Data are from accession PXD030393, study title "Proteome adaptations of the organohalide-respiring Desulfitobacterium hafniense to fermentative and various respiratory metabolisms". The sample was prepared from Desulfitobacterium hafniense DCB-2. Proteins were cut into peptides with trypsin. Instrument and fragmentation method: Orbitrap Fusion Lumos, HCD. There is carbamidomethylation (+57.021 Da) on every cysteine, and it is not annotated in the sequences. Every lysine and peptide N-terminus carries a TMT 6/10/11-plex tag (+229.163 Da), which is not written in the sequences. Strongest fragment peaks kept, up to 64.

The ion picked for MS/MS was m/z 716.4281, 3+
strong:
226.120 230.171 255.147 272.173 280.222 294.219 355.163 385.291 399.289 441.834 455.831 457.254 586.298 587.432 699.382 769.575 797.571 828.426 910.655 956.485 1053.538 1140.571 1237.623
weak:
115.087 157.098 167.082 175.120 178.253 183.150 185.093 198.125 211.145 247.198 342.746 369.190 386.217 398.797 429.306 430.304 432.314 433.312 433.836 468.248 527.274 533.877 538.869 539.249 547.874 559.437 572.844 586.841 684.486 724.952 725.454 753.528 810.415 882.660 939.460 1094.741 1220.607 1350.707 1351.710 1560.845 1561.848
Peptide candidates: {"KPILPSPQEIEANPR": "99%"}
PTMs: only the fixed ones
Chemical formula: C91[13C]8H165N23[15N]2O27
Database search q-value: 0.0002
Measured neutral mass: 2146.262 Da
Residues whose order the peaks leave open: none
Labelled peaks: y1 (175.120); y2 (272.173); y3 (386.217); y4 (457.254); y5 (586.298); y6 (699.382); y7 (828.426); y8 (956.485); y9 (1053.538); y9++ (527.274); y10 (1140.571); y11 (1237.623); y12 (1350.707); y14 (1560.845); b1 (587.432); b1++ (294.219); b2 (684.486); b2++ (342.746); b3 (797.571); b3++ (399.289); b4 (910.655); b4++ (455.831); b6 (1094.741); b6++ (547.874); b9++ (724.952); y2-NH3 (255.147); y3-NH3 (369.190); y7-H2O (810.415); y8-NH3 (939.460); y11-NH3 (1220.607); b6-H2O++ (538.869); a1 (559.437); a3 (769.575); a4 (882.660); int PS-CO (157.098); int PS-H2O (167.082); int PI-CO (183.150); int PS (185.093); int PQ-CO (198.125); int PI (211.145); int PQ (226.120); int PQE (355.163); int PQEI (468.248); int PSPQE (539.249); intact tag (230.171); b9++ M+1 (725.454); y12 M+1 (1351.710); y14 M+1 (1561.848)